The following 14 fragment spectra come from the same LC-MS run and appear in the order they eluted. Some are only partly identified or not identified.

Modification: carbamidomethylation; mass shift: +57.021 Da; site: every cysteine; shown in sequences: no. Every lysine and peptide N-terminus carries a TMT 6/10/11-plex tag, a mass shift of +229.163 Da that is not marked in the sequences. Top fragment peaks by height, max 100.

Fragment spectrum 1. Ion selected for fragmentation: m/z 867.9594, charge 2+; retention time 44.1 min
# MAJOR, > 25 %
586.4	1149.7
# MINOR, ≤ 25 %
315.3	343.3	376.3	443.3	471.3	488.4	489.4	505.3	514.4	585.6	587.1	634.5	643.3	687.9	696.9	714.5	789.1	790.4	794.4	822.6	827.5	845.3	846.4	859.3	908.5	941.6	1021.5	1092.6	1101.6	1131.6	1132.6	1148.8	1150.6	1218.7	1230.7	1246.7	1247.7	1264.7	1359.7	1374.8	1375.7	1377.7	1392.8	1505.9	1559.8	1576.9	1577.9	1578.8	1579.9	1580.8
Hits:
1) IQN[Deamidated]GALNCEEK	98%
Explained intensity: 81% | Protein's organism: Homo sapiens | Observed mass: 1733.904 Da | Stretches of unproven order: none
Peak identities: 315.3 is a1+ | 343.3 is b1+ | 376.3 is y1+ | 443.3 is a2+ | 471.3 is b2+ | 505.3 is y2+ | 586.4 is b3+ | 634.5 is y3+ | 714.5 is b5+ | 794.4 is y4+ | 827.5 is b6+ | 859.3 is precursor-H2O++ | 908.5 is y5+ | 941.6 is b7+ | 1021.5 is y6+ | 1092.6 is y7+ | 1101.6 is b8+ | 1132.6 is y8-NH3+ | 1149.7 is y8+ | 1150.6 is y8+ isotope | 1230.7 is b9+ | 1246.7 is y9-H2O+ | 1264.7 is y9+ | 1359.7 is b10+ | 1375.7 is y10-NH3+ | 1392.8 is y10+

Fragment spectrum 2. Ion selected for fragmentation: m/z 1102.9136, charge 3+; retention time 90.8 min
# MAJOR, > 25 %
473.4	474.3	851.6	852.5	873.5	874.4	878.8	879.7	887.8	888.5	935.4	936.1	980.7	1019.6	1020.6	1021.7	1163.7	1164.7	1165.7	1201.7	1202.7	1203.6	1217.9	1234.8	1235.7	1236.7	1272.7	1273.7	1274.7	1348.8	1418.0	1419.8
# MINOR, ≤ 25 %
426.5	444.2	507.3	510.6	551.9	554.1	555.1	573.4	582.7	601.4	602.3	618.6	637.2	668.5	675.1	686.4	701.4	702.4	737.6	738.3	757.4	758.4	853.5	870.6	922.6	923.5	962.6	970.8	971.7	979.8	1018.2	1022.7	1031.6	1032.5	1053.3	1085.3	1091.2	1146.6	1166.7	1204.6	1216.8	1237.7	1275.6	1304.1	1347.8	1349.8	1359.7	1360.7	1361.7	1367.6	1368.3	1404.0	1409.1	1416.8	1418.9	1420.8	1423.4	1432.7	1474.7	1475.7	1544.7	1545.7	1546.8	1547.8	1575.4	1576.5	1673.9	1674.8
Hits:
1) VDEGAGDSAAVASGGAQTLALAGSPAPSGHPK with an M+2 precursor	98%
Explained intensity: 31% | Protein's organism: Homo sapiens | Observed mass: 3305.719 Da (M+2 peak) | Stretches of unproven order: V1-D2, G4-A5, S8-A9, A10-V11, G14-A16, Q17-T18, G23-S24, P27-H30, P31-K32
Peak identities: 426.5 is y6++ | 444.2 is b2+ | 473.4 is y2+ | 474.3 is y2+ isotope | 510.6 is y8++ | 573.4 is b3+ | 701.4 is b5+ | 702.4 is b5+ isotope | 737.6 is b15++ or y5-NH3+ | 758.4 is b6+ | 851.6 is y6+ | 873.5 is b7+ | 887.8 is b18++ | 922.6 is y7+ | 979.8 is b20++ | 1019.6 is y8+ | 1031.6 is b9+ | 1091.2 is b23-H2O++ | 1146.6 is y10-NH3+ | 1163.7 is y10+ | 1201.7 is b11+ | 1234.8 is y11+ | 1272.7 is b12+ | 1347.8 is y12+ | 1359.7 is b13+ | 1418.9 is y13+ | 1544.7 is b16+ | 1545.7 is b16+ isotope

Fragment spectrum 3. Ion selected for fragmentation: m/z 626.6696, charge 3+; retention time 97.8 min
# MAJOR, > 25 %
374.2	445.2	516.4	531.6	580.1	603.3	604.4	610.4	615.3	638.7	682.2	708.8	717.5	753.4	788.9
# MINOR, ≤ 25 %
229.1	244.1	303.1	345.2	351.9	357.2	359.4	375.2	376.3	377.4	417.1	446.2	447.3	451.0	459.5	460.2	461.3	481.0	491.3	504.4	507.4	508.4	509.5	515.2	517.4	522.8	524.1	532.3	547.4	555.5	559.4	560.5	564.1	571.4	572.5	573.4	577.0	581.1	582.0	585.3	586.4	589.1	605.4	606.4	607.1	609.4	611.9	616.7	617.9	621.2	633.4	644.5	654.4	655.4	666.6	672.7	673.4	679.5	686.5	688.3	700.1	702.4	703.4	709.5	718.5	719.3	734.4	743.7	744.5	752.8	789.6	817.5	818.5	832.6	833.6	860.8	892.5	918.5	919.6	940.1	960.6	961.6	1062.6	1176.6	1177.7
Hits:
1) N[Deamidated]FILDQTNVSAAAQR	60%
2) NFILDQTN[Deamidated]VSAAAQR	35%
Protein's organism: Homo sapiens | Observed mass: 1876.987 Da
Peak identities, taking the likeliest candidate: 303.1 is y2+ | 345.2 is b1+ | 351.9 is y7++ | 357.2 is y3-NH3+ | 374.2 is y3+ | 375.2 is y3+ isotope | 445.2 is y4+ | 446.2 is y4+ isotope | 516.4 is y5+ | 531.6 is b7++ | 585.3 is y6-H2O+ | 589.1 is b8++ | 603.3 is y6+ | 638.7 is b9++ | 682.2 is b10++ | 702.4 is y7+ | 717.5 is b11++ | 752.8 is b12++ | 788.9 is b13++ | 1062.6 is b7+ | 1176.6 is b8+

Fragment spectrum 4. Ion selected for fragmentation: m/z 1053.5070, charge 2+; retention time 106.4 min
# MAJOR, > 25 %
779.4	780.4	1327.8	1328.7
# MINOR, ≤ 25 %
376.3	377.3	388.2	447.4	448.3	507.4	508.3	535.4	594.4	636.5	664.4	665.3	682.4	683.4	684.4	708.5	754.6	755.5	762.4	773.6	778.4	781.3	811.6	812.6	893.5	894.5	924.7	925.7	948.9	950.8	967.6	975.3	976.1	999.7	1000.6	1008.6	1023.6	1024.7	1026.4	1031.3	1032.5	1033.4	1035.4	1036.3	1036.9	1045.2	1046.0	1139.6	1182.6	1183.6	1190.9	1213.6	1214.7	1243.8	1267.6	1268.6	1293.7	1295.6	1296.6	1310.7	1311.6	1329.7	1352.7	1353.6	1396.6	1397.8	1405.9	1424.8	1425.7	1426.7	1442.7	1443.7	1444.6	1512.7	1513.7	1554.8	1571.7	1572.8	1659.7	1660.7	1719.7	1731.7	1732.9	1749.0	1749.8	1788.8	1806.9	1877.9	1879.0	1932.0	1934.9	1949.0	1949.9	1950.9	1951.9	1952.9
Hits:
1) ASFEN[Deamidated]NCEIGCFAK	90%
2) ASFENN[Deamidated]CEIGCFAK	5%
Explained intensity: 37% | Protein's organism: Homo sapiens | Observed mass: 2104.999 Da | Stretches of unproven order: A1-S2, C7-E8
Peak identities, taking the likeliest candidate: 376.3 is y1+ | 377.3 is y1+ isotope | 388.2 is b2+ | 447.4 is y2+ | 448.3 is y2+ isotope | 507.4 is a3+ | 535.4 is b3+ | 594.4 is y3+ | 636.5 is a4+ | 664.4 is b4+ | 754.6 is y4+ | 755.5 is y4+ isotope | 779.4 is b5+ | 811.6 is y5+ | 893.5 is b6+ | 924.7 is y6+ | 1182.6 is b8+ | 1213.6 is y8+ | 1295.6 is b9+ | 1310.7 is y9-NH3+ | 1327.8 is y9+ | 1424.8 is y10-H2O+ | 1442.7 is y10+ | 1512.7 is b11+ | 1554.8 is y11-NH3+ | 1571.7 is y11+ | 1788.8 is y13-NH3+

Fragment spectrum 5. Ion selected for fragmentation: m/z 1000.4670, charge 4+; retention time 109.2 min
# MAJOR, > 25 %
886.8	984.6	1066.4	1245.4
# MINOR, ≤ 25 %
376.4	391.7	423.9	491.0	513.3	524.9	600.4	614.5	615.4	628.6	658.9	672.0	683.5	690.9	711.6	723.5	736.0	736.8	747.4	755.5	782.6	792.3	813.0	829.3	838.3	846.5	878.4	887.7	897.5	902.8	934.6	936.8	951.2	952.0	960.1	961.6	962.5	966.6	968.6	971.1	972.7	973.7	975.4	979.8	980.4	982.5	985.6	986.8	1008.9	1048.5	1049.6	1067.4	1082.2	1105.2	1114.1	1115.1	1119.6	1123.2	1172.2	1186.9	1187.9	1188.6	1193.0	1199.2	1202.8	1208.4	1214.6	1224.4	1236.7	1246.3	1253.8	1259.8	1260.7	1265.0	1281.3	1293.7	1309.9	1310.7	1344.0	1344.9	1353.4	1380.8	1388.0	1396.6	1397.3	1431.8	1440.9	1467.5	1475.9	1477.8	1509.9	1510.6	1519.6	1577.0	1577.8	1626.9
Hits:
1) VLLRPGDFQSQWDEDDNEDESSSASDVM[Oxidation]SHK with an M+1 precursor	75%
2) VLLRPGDFQSQWDEDDN[Deamidated]EDESSSASDVM[Oxidation]SHK	10%
3) VLLRPGDFQSQ[Deamidated]WDEDDNEDESSSASDVM[Oxidation]SHK	5%
Protein's organism: Homo sapiens | Observed mass: 3997.839 Da (M+1 peak)
Peak identities, taking the likeliest candidate: 376.4 is y1+ | 491.0 is b7++ | 513.3 is y2+ | 600.4 is y3+ | 628.6 is b9++ | 683.5 is a4+ | 711.6 is b4+ | 736.0 is b11++ | 747.4 is y4+ | 829.3 is b12++ | 846.5 is y5+ | 886.8 is b13++ | 934.6 is y15++ | 951.2 is b14++ | 961.6 is y6+ | 1008.9 is b15++ | 1048.5 is y7+ | 1066.4 is b16++ | 1119.6 is y8+ | 1187.9 is b18++ | 1188.6 is y9-H2O+ | 1245.4 is b19++ | 1293.7 is y10+ | 1309.9 is b20++ | 1380.8 is y11+ | 1396.6 is b22++ | 1577.0 is b26++

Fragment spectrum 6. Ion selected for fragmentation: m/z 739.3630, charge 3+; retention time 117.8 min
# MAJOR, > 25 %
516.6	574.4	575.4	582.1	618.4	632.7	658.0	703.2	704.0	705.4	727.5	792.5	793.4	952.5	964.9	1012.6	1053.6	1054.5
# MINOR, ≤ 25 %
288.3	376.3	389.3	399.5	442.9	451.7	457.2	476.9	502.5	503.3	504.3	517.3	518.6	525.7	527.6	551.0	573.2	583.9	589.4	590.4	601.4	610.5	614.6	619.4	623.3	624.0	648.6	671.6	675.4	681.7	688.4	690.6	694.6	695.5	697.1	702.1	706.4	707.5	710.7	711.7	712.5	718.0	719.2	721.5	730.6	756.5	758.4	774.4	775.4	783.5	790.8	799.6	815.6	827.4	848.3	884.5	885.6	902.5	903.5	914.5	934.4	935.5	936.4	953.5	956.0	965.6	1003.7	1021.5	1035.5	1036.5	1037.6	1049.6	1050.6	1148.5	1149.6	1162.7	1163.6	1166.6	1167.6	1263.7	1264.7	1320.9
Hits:
1) ACLPSGSFLTCSSDNTIR with an M+1 precursor	99%
Explained intensity: 47% | Protein's organism: Homo sapiens | Observed mass: 2215.067 Da (M+1 peak) | Stretches of unproven order: A1-L3, P4-S5, I17-R18
Peak identities: 288.3 is y2+ | 389.3 is y3+ | 476.9 is y8++ | 503.3 is y4+ | 504.3 is y4+ isotope | 527.6 is y9++ | 574.4 is b3+ | 575.4 is b3+ isotope | 582.1 is b9++ | 583.9 is y10++ | 601.4 is y5-NH3+ | 618.4 is y5+ | 632.7 is b10++ | 688.4 is y6-NH3+ | 705.4 is y6+ | 706.4 is y6+ isotope | 712.5 is b11++ | 758.4 is b5+ | 774.4 is y7-H2O+ | 775.4 is y7-NH3+ | 792.5 is y7+ | 799.6 is b13++ | 815.6 is b6+ | 884.5 is b7-H2O+ | 885.6 is b7-H2O+ isotope | 902.5 is b7+ | 903.5 is b7+ isotope | 952.5 is y8+ | 953.5 is y8+ isotope | 964.9 is b16++ | 1035.5 is y9-H2O+ | 1036.5 is y9-NH3+ | 1037.6 is y9-NH3+ isotope | 1049.6 is b8+ | 1053.6 is y9+ | 1149.6 is y10-NH3+ | 1162.7 is b9+ | 1166.6 is y10+ | 1263.7 is b10+

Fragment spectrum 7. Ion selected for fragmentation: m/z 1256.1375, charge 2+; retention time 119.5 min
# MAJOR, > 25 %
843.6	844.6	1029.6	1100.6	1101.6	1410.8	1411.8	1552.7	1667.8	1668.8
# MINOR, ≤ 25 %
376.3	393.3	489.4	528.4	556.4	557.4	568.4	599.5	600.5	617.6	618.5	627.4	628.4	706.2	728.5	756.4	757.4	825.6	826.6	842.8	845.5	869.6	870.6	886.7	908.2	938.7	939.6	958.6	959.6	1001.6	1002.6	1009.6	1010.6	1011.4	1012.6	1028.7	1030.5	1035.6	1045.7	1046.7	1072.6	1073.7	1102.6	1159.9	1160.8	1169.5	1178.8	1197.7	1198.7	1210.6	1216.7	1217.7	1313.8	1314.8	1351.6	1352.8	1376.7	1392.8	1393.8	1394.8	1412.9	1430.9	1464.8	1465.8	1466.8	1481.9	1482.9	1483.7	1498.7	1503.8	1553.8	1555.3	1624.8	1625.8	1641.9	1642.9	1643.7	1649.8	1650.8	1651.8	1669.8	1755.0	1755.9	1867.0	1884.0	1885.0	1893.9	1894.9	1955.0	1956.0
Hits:
1) YYAELCAPPGNSDPEQLK with an M+1 precursor	95%
Explained intensity: 59% | Protein's organism: Homo sapiens | Observed mass: 2510.260 Da (M+1 peak) | Stretches of unproven order: G10-N11, P14-E15
Peak identities: 376.3 is y1+ | 393.3 is b1+ | 489.4 is y2+ | 528.4 is a2+ | 556.4 is b2+ | 557.4 is b2+ isotope | 600.5 is y3-NH3+ | 617.6 is y3+ | 618.5 is y3+ isotope | 627.4 is b3+ | 628.4 is b3+ isotope | 756.4 is b4+ | 757.4 is b4+ isotope | 825.6 is y5-H2O+ | 843.6 is y5+ | 844.6 is y5+ isotope | 869.6 is b5+ | 870.6 is b5+ isotope | 958.6 is y6+ | 1001.6 is a6+ | 1029.6 is b6+ | 1030.5 is b6+ isotope | 1045.7 is y7+ | 1046.7 is y7+ isotope | 1072.6 is a7+ | 1100.6 is b7+ | 1197.7 is b8+ | 1216.7 is y9+ | 1313.8 is y10+ | 1392.8 is y11-H2O+ | 1393.8 is y11-NH3+ | 1394.8 is y11-NH3+ isotope | 1410.8 is y11+ | 1465.8 is b11+ | 1466.8 is b11+ isotope | 1481.9 is y12+ | 1552.7 is b12+ | 1553.8 is b12+ isotope | 1624.8 is y13-NH3+ | 1625.8 is y13-NH3+ isotope | 1641.9 is y13+ | 1649.8 is b13-H2O+ | 1650.8 is b13-NH3+ | 1651.8 is b13-NH3+ isotope | 1667.8 is b13+ | 1755.0 is y14+ | 1893.9 is b15+

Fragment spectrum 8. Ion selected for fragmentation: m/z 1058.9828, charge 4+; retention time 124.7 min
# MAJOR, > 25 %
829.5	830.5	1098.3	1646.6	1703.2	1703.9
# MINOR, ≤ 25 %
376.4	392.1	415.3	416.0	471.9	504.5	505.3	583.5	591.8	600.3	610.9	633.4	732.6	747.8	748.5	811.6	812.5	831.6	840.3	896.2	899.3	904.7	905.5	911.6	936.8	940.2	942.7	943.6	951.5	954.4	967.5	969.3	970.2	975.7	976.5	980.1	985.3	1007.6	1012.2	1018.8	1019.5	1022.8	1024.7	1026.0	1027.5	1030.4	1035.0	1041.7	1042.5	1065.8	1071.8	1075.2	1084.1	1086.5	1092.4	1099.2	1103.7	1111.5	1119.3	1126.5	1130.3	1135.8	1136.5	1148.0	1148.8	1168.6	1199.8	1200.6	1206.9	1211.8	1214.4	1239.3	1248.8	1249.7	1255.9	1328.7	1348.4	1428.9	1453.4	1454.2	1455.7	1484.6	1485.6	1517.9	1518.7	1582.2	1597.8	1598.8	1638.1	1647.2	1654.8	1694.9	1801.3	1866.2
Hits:
1) NGFPHPEPDCNPSEAASEESNS[Phospho]EIEQEIPVEQK	60%
2) NGFPHPEPDCNPSEAASEES[Phospho]NSEIEQEIPVEQK	35%
Protein's organism: Homo sapiens | Observed mass: 4231.902 Da
Peak identities, taking the likeliest candidate: 376.4 is y1+ | 415.3 is y5++ | 504.5 is y2+ | 633.4 is y3+ | 732.6 is y4+ | 829.5 is y5+ | 830.5 is y5+ isotope | 904.7 is b14++ | 940.2 is b15++ | 942.7 is y6+ | 975.7 is b16++ | 1148.0 is b19++ | 1199.8 is y8+ | 1328.7 is y9+ | 1453.4 is b24++ | 1517.9 is b25++ | 1646.6 is b27++

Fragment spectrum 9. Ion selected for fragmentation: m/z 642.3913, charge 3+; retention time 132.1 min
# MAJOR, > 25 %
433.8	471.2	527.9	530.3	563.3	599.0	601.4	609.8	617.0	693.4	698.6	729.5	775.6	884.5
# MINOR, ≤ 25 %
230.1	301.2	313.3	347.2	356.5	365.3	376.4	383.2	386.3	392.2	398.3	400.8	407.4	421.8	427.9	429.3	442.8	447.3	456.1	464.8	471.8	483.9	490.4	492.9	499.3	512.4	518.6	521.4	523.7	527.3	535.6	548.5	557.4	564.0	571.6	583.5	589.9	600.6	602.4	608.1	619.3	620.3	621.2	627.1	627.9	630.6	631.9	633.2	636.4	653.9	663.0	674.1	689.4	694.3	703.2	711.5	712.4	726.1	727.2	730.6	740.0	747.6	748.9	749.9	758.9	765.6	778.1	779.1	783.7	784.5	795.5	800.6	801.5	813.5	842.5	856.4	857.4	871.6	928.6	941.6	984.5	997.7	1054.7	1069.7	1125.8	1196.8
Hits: not identified
Observed mass: 1924.152 Da

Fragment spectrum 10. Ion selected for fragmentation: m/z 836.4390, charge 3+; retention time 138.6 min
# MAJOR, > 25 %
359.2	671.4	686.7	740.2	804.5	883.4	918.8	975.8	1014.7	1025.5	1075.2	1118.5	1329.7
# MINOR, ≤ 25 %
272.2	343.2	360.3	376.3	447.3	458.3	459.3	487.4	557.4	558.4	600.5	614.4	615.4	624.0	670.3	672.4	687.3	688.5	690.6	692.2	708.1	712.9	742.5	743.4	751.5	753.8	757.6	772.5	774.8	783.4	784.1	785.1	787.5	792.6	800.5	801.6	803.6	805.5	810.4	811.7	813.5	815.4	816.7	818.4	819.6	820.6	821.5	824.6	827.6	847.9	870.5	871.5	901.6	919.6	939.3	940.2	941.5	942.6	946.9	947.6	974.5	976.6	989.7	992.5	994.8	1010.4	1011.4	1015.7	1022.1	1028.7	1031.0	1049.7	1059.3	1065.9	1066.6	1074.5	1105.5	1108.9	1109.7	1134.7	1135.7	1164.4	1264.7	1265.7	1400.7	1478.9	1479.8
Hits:
1) VEDNTLISYDVSAGAAGGVVSPR with an M+1 precursor	60%
2) VEDN[Deamidated]TLISYDVSAGAAGGVVSPR	35%
Protein's organism: Homo sapiens | Observed mass: 2506.295 Da (M+1 peak)
Peak identities, taking the likeliest candidate: 272.2 is y2+ | 359.2 is y3+ | 360.3 is y3+ isotope | 458.3 is y4+ or b2+ | 557.4 is y5+ | 614.4 is y6+ | 615.4 is y6+ isotope | 670.3 is b4-NH3+ | 671.4 is y7+ | 672.4 is y7+ isotope | 687.3 is b4+ | 690.6 is b10++ | 740.2 is b11++ | 742.5 is y8+ | 743.4 is y8+ isotope | 803.6 is y17++ | 813.5 is y9+ | 847.9 is b14++ | 870.5 is y10+ | 871.5 is y10+ isotope | 883.4 is b15++ or b6-H2O+ | 901.6 is b6+ or y19-H2O++ | 918.8 is b16++ | 941.5 is y11+ | 946.9 is b17++ | 975.8 is b18++ | 1014.7 is b7+ | 1025.5 is y21++ or b19++ | 1028.7 is y12+ | 1074.5 is b20++ | 1118.5 is b21++ | 1264.7 is b9+ | 1478.9 is b11+

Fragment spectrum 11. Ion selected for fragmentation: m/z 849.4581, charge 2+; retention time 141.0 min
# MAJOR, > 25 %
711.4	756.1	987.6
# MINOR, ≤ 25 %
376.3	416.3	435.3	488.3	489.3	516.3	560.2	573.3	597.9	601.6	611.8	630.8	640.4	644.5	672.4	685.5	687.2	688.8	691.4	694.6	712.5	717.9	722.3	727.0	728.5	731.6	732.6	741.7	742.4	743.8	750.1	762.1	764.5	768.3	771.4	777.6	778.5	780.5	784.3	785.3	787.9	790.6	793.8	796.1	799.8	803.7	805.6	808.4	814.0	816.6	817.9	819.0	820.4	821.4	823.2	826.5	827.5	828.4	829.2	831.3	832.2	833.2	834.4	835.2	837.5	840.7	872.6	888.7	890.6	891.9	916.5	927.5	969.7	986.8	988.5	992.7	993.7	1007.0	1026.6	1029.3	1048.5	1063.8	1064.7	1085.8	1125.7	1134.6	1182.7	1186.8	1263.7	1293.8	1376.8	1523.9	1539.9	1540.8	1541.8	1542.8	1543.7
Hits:
1) GTQGVVTN[Deamidated]FEIFR	99%
Explained intensity: 45% | Protein's organism: Homo sapiens | Observed mass: 1696.902 Da | Stretches of unproven order: G1-Q3
Peak identities: 435.3 is y3+ | 488.3 is a3+ | 516.3 is b3+ | 573.3 is b4+ | 644.5 is a5+ | 672.4 is b5+ | 711.4 is y5+ | 712.5 is y5+ isotope | 771.4 is b6+ | 808.4 is y6-H2O+ | 826.5 is y6+ | 827.5 is y6+ isotope | 840.7 is precursor-H2O++ | 872.6 is b7+ | 927.5 is y7+ | 969.7 is b8-H2O+ | 987.6 is b8+ | 988.5 is b8+ isotope | 1026.6 is y8+ | 1125.7 is y9+ | 1134.6 is b9+ | 1182.7 is y10+ | 1263.7 is b10+ | 1376.8 is b11+ | 1523.9 is b12+

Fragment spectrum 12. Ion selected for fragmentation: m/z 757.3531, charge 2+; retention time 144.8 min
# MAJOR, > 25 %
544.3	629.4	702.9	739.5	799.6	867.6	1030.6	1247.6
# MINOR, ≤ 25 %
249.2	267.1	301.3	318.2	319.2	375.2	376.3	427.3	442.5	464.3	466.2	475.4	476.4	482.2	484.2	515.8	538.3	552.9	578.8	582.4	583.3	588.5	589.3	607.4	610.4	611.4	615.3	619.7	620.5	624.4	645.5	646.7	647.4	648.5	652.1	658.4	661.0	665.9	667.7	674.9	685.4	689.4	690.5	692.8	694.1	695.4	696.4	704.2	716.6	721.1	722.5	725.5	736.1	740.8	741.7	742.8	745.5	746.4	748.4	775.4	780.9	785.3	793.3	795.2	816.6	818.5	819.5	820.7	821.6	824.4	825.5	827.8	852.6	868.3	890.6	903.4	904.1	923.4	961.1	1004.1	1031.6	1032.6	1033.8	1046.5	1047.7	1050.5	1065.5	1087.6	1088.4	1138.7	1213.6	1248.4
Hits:
1) AYFQQYGCTF	99%
Explained intensity: 39% | Protein's organism: Homo sapiens | Observed mass: 1512.692 Da | Specificity: one end was not made by the enzyme | Stretches of unproven order: T9-F10
Peak identities: 267.1 is y2+ | 427.3 is y3+ | 464.3 is b2+ | 466.2 is y4-H2O+ | 484.2 is y4+ | 611.4 is b3+ | 629.4 is y5-H2O+ | 647.4 is y5+ | 648.5 is y5+ isotope | 722.5 is b4-NH3+ | 739.5 is b4+ | 748.4 is precursor-H2O++ | 775.4 is y6+ | 867.6 is b5+ | 903.4 is y7+ | 1030.6 is b6+ | 1031.6 is b6+ isotope | 1050.5 is y8+ | 1087.6 is b7+ | 1213.6 is y9+ | 1247.6 is b8+

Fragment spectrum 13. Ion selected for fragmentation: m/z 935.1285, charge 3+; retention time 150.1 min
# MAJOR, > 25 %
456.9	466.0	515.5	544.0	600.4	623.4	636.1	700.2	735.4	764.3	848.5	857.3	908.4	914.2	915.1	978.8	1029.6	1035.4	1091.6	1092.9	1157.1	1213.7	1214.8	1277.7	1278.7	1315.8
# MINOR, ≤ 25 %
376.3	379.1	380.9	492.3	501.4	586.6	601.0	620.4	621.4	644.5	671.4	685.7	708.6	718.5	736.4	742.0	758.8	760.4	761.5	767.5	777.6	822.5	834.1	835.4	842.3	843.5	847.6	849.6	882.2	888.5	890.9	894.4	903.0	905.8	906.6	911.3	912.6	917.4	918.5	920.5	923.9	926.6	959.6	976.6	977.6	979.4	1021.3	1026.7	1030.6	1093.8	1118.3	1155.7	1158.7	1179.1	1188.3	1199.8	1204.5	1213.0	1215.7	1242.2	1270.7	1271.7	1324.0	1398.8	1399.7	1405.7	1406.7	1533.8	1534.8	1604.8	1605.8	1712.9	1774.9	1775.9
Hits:
1) YTEHS[Dehydrated]TVGLAQQWDQLDQLGM[Oxidation]R	45%
2) YTEHST[Dehydrated]VGLAQQWDQLDQLGM[Oxidation]R	40%
3) other	15%
Protein's organism: Homo sapiens | Observed mass: 2802.364 Da
Peak identities, taking the likeliest candidate: 379.1 is y3+ | 380.9 is b4++ | 466.0 is b6++ | 492.3 is y4+ | 515.5 is b7++ | 544.0 is b8++ | 600.4 is b9++ | 620.4 is y5+ | 621.4 is y5+ isotope | 623.4 is b3+ | 636.1 is b10++ | 700.2 is b11++ | 735.4 is y6+ | 736.4 is y6+ isotope | 760.4 is b4+ | 764.3 is b12++ | 767.5 is y12++ | 848.5 is y7+ | 849.6 is y7+ isotope | 857.3 is b13++ | 912.6 is b6-H2O+ | 976.6 is y8+ | 977.6 is y8+ isotope | 978.8 is b15++ | 1029.6 is b7+ | 1030.6 is b7+ isotope | 1035.4 is b16++ | 1091.6 is y9+ | 1092.9 is b17++ | 1155.7 is y20++ | 1199.8 is b9+ | 1270.7 is b10+ | 1277.7 is y10+ | 1278.7 is y10+ isotope | 1398.8 is b11+ | 1399.7 is b11+ isotope | 1405.7 is y11+ | 1533.8 is y12+ | 1534.8 is y12+ isotope | 1604.8 is y13+ | 1605.8 is y13+ isotope | 1712.9 is b13+ | 1774.9 is y15+

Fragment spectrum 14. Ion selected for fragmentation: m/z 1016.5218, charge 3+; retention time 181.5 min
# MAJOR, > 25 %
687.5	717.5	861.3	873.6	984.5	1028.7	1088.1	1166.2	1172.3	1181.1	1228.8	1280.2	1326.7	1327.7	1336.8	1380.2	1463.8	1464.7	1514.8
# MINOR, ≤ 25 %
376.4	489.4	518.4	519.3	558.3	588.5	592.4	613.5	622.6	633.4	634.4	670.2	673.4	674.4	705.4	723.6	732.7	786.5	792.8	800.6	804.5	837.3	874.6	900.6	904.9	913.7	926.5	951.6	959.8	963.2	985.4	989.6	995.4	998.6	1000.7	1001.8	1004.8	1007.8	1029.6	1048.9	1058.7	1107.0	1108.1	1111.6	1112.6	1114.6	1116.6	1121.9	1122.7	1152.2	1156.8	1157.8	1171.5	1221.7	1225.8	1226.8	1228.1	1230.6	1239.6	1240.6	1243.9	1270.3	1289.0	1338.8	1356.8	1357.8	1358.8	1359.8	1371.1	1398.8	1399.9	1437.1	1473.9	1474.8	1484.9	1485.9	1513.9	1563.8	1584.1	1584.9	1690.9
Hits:
1) QITDLLDQSIQVHSQCFVITSDNR with an M+1 precursor	85%
2) QITDLLDQSIQ[Deamidated]VHSQCFVITSDNR	10%
Explained intensity: 37% | Protein's organism: Homo sapiens | Observed mass: 3046.544 Da (M+1 peak) | Stretches of unproven order: Q1-I2, T3-D4, T20-D22
Peak identities, taking the likeliest candidate: 592.4 is y5+ | 687.5 is b4+ | 705.4 is y6+ | 732.7 is y12++ | 786.5 is y7-H2O+ | 792.8 is b12++ | 800.6 is b5+ | 804.5 is y7+ | 861.3 is b13++ | 904.9 is b14++ | 913.7 is b6+ | 951.6 is y8+ | 959.8 is b15-H2O++ | 1000.7 is a7+ | 1028.7 is b7+ | 1029.6 is b7+ isotope | 1048.9 is b16++ | 1058.7 is y18-H2O++ | 1111.6 is y9+ | 1112.6 is y9+ isotope | 1121.9 is b17++ | 1156.8 is b8+ | 1221.7 is y10-H2O+ | 1239.6 is y10+ | 1240.6 is y10+ isotope | 1243.9 is b9+ | 1289.0 is y22++ | 1326.7 is y11+ | 1327.7 is y11+ isotope | 1356.8 is b10+ | 1357.8 is b10+ isotope | 1380.2 is b22++ | 1437.1 is b23++ | 1463.8 is y12+ | 1464.7 is y12+ isotope | 1484.9 is b11+ | 1485.9 is b11+ isotope | 1584.1 is b12+ | 1690.9 is y14+

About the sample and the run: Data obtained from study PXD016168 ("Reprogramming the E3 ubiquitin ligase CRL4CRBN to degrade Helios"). Derived from Homo sapiens. Sample details: run type: fraction series; strain: Jurkat; material: cells; health: T-cell acute lymphoblastic leukemia cell line; time: 4 hours; tmt channels: vehicle (DMSO) x3, ALV1 1 µM, ALV2 1 µM; fraction: 11. Peptides were generated by digestion with trypsin. Fragmentation: CID; instrument: Orbitrap Fusion Lumos. Fragment tolerance: 0.5 m/z.